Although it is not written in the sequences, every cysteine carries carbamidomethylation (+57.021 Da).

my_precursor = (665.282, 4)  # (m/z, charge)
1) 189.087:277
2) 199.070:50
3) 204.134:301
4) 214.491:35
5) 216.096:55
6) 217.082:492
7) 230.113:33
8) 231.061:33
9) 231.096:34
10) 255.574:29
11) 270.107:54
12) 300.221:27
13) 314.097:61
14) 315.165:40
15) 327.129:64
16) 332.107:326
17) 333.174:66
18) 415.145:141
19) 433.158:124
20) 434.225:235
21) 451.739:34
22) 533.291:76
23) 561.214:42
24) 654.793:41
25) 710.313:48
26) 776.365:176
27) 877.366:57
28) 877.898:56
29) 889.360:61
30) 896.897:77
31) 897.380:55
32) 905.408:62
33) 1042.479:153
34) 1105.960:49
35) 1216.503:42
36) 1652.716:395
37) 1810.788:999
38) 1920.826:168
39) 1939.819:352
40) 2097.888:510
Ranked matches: {"TDDTQGTEGTTDQHEHENEVTEGK": "99%"}
Modified residues: none
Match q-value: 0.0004
Protein match: Uncharacterized protein (GSPATT00032799001, A0BWN0)
Species: Paramecium tetraurelia
Explained peaks: 189.087 is a2, 199.070 is b2-H2O, 204.134 is y2, 217.082 is b2, 230.113 is int. TQ, 231.061 is int. DD, 231.096 is int. TE, 314.097 is b3-H2O, 315.165 is y3-H2O, 332.107 is b3, 333.174 is y3, 415.145 is b4-H2O, 433.158 is b4, 434.225 is y4, 533.291 is y5, 561.214 is b5, 654.793 is y11 2+, 710.313 is y12-NH3 2+, 776.365 is y7, 896.897 is y16-H2O 2+, 897.380 is y16-NH3 2+, 905.408 is y8, 1042.479 is y9, 1652.716 is y14, 1810.788 is y16, 1939.819 is y17, 2097.888 is y19

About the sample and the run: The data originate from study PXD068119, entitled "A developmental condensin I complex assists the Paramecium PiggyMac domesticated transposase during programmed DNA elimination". Organism of origin: Paramecium tetraurelia. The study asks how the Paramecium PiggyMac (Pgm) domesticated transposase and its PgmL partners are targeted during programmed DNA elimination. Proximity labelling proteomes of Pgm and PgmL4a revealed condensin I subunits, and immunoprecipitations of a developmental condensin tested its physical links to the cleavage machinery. Digested with trypsin. Run on timsTOF Pro 2.